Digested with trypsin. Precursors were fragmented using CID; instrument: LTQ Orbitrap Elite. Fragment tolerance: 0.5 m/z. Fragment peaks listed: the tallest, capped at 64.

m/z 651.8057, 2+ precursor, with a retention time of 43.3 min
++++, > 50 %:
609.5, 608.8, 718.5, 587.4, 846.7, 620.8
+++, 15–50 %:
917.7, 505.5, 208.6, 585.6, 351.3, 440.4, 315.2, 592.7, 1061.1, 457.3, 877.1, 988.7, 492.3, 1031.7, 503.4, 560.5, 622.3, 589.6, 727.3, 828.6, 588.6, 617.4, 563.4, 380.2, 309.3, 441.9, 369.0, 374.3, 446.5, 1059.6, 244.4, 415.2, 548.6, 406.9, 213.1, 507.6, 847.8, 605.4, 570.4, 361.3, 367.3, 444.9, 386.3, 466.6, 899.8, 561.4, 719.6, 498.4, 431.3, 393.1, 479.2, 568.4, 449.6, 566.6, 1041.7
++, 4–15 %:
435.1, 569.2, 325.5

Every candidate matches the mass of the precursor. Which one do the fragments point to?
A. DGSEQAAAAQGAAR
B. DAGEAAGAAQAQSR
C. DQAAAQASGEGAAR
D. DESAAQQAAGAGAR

DQAAAQASGEGAAR, listed as C. Totals of matched b and y ions: 3 for A, 4 for B, 13 for C and 4 for D.

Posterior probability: 99%
Peaks accounted for: y4 at 374.3, y5 at 503.4, y6 at 560.5, y8 at 718.5, y9 at 846.7, y10 at 917.7, y11 at 988.7, y12 at 1059.6, b2 at 244.4, b3 at 315.2, b4 at 386.3, b5 at 457.3, b6 at 585.6, y9-H2O at 828.6, b6-NH3 at 568.4, y8 isotope at 719.6, y9 isotope at 847.8